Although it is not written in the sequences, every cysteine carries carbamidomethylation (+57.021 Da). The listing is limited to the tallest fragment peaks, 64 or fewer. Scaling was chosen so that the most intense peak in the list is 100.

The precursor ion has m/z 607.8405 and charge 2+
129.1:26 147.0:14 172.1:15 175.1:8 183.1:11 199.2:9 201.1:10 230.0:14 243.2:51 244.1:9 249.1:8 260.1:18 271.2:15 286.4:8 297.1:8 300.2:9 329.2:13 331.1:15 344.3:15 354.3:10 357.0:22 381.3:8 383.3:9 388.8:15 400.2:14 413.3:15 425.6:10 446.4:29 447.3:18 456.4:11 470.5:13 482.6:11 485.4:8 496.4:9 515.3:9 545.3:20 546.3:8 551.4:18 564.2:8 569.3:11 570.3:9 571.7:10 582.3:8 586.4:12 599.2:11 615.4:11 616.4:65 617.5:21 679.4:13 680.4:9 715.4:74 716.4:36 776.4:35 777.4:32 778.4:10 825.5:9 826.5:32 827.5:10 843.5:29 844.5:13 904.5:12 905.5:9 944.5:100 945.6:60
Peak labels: {"147.0": "y1 +K", "260.1": "y2 +I", "331.1": "y3 +A", "446.4": "y4 +D", "545.3": "y5 +V", "616.4": "y6 +A", "715.4": "y7 +V", "843.5": "y8 +Q", "944.5": "y9 +T", "172.1": "b3 +GGG", "271.2": "b4 +V", "129.1": "y1-H2O", "826.5": "y8-NH3", "354.3": "b5-H2O", "582.3": "b7-NH3", "243.2": "a4 or y2-NH3", "546.3": "y5 isotope", "617.5": "y6 isotope", "716.4": "y7 isotope", "827.5": "y8-NH3 isotope", "844.5": "y8 isotope", "945.6": "y9 isotope"}
Call: GGGVTQVAVDAIK
Probability correct: 0.99
Formula: C52H91N15O18
Calculated mass: 1213.6667 Da
Bond coverage: 10 of 12
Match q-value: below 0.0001

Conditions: The origin of the sample is Arabidopsis thaliana. The digesting enzyme was trypsin. Acquired on Orbitrap Fusion. MS2 resolution: low (0.5 m/z tolerance).